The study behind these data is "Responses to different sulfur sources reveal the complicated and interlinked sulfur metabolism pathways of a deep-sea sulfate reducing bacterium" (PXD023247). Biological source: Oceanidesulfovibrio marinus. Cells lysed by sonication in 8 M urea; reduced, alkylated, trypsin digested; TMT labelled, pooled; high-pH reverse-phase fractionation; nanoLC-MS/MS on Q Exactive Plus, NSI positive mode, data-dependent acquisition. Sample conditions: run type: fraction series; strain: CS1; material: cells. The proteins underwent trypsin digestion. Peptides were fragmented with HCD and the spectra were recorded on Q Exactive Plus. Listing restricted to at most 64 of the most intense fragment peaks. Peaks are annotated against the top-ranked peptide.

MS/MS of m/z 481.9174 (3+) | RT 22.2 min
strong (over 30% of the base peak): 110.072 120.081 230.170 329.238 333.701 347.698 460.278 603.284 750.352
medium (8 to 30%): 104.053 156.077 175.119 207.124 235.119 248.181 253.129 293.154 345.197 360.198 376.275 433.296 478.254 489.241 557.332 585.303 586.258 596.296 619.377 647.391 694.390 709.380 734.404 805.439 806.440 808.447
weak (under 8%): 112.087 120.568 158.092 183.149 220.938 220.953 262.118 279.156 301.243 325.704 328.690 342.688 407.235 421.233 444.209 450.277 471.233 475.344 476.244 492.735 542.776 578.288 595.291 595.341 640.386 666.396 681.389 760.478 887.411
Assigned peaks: immonium M 104.05, immonium H 110.07, immonium R-NH3 112.09, immonium F 120.08, y1-NH3 158.09, y1 175.12, int(PH-CO) 207.12, whole tag 230.17, int(PH) 235.12, int(FN) 262.12, a1 301.24, b1 329.24, b4++ 347.70, y3 360.20, b5++ 421.23, y7++ 444.21, b2 460.28, y4-H2O 471.23, parent-NH3+++ 476.24, b6++ 478.25, y4 489.24, y8++ 492.74, b7++ 542.78, b3 557.33, b8++ 578.29, y5-NH3 586.26, y5 603.28, a4 666.40, b4 694.39, y6 750.35, y7 887.41
Ranked matches:
1. (+229.16)-VMPHFNEANR (0.99)
Modifications: a TMT 6/10/11-plex tag on the N-terminus
Precursor mass error: +0.8 ppm
Share of listed intensity explained: 61%
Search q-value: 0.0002
Organism: Oceanidesulfovibrio marinus
Neutral mass: 1442.730 Da
Order not fixed by the main ion series: none